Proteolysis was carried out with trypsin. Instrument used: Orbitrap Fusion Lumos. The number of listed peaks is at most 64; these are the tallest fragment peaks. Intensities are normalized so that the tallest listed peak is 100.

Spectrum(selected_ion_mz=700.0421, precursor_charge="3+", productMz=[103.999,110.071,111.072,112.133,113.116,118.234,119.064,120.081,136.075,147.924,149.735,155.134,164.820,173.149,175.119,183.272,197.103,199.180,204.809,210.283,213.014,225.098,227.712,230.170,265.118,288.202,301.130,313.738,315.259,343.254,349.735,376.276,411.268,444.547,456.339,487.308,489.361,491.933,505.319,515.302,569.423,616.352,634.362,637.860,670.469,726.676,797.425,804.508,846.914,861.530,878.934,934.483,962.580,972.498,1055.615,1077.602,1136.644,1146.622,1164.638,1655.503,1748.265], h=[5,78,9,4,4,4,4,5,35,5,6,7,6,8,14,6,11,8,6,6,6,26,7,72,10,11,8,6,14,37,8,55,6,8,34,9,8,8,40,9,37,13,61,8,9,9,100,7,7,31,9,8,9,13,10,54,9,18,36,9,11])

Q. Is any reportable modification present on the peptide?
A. Yes, the peptide bears a TMT 6/10/11-plex tag on the N-terminus and a TMT 6/10/11-plex tag on K13.

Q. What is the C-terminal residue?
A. Lysine [K].

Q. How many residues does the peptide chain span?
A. It contains 13 residues.

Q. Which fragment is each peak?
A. 110.071 = imm. H, 136.075 = imm. Y, 197.103 = internal SH-CO, 225.098 = internal SH, 230.170 = whole tag, 265.118 = internal YT, 301.130 = internal HY, 315.259 = a1, 343.254 = b1, 376.276 = y1, 456.339 = b2, 487.308 = y2-H2O, 505.319 = y2, 569.423 = b3, 616.352 = y3-H2O, 634.362 = y3, 797.425 = y4, 861.530 = b5, 934.483 = y5, 962.580 = b6, 1077.602 = b7, 1136.644 = a8, 1146.622 = b8-H2O, 1164.638 = b8

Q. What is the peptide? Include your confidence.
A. [+229.1629]-LLLEYTDSHYEEK[+229.1629] - 0.99

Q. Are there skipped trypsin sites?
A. No, none.